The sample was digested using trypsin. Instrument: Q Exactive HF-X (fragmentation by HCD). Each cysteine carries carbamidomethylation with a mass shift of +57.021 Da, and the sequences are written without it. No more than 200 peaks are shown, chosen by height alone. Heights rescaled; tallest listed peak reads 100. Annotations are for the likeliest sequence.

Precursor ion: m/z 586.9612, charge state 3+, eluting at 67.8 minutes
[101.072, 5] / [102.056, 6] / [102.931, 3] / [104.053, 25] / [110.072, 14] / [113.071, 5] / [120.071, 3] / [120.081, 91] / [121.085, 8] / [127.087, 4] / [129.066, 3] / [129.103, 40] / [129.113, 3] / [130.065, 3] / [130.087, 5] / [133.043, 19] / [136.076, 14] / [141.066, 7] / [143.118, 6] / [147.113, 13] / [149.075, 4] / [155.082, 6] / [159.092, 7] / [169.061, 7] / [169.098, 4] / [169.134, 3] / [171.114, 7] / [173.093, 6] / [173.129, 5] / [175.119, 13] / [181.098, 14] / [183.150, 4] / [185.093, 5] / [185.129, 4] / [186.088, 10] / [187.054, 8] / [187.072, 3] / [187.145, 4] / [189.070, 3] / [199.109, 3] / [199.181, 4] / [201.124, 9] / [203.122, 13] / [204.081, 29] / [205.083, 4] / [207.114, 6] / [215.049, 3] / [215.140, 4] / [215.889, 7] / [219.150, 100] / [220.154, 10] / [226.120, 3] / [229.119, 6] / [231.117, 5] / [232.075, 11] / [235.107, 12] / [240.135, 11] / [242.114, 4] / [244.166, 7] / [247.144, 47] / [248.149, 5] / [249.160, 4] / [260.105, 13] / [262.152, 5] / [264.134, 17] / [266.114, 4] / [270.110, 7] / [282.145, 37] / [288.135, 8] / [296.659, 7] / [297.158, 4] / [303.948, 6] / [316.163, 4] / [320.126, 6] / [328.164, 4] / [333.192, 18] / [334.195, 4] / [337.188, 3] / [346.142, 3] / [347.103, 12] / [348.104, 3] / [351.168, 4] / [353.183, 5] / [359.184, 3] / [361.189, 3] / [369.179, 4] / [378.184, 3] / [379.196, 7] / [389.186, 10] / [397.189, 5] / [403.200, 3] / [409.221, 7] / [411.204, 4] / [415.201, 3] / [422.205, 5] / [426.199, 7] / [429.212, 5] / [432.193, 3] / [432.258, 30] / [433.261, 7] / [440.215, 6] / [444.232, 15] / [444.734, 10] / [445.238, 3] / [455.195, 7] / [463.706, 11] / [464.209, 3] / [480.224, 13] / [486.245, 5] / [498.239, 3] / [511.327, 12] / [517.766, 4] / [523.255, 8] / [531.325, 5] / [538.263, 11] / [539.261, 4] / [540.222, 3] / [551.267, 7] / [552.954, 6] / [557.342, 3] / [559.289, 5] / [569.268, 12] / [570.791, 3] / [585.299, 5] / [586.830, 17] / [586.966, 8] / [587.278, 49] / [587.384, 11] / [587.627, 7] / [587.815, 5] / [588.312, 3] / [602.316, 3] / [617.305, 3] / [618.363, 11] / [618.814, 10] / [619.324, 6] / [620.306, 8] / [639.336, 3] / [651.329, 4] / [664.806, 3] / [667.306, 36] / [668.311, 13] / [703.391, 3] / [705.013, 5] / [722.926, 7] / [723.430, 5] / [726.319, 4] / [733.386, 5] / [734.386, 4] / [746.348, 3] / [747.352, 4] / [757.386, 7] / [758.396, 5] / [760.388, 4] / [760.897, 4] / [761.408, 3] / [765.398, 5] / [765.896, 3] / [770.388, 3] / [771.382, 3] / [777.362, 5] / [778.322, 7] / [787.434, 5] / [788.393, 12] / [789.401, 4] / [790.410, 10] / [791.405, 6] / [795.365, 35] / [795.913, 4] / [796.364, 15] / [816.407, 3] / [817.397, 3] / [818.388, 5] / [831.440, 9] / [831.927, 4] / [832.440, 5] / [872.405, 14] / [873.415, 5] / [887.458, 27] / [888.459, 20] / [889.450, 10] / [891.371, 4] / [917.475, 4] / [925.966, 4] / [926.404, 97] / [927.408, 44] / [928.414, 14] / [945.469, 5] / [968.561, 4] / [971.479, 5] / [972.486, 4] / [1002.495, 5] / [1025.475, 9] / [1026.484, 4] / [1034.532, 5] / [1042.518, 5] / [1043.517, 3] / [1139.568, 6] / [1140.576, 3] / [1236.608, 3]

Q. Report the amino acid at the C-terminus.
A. K, that is, lysine.

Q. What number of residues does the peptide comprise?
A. Length: 16 residues.

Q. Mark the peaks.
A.
  147.113 y1 +K
  333.192 y2 +W
  432.258 y3 +V
  757.386 y6 +GMH
  379.196 y6++
  872.405 y7 +D
  971.479 y8 +V
  486.245 y8++
  1042.518 y9 +A
  1139.568 y10 +P
  1236.608 y11 +P
  618.814 y11++
  240.135 b2 +[Gln->pyro-Glu]-QK
  369.179 b3 +E
  185.093 b3++
  426.199 b4 +G
  523.255 b5 +P
  620.306 b6 +P
  359.184 b7++ +P
  788.393 b8 +A
  887.458 b9 +V
  444.232 b9++
  1002.495 b10 +D
  129.103 y1-H2O
  130.087 y1-NH3
  316.163 y2-NH3
  1025.475 y9-NH3
  351.168 b3-H2O
  770.388 b8-H2O
  771.382 b8-NH3
  440.215 int. PAVDG
  101.072 immonium Q
  102.056 immonium E
  104.053 immonium M
  110.072 immonium H
  159.092 immonium W
  334.195 y2 M+1
  433.261 y3 M+1
  444.734 b9++ M+1
  445.238 b9++ M+2
  758.396 y6 M+1
  789.401 b8 M+1
  873.415 y7 M+1
  888.459 b9 M+1
  972.486 y8 M+1
  1026.484 y9-NH3 M+1
  1043.517 y9 M+1
  1140.576 y10 M+1

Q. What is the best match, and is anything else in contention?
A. [Gln->pyro-Glu]-QKEGPPPAVDGMHVWK
Confidence in the match: 0.99
Competing matches: none
Probable second peptide in the scan: FVMQEEFSR/2 at m/z 586.77, with y1 175.119, b2 247.144, y2 262.152, b3 378.184, y3 409.221, y4 538.263, y5 667.306, y6 795.365, y7 926.404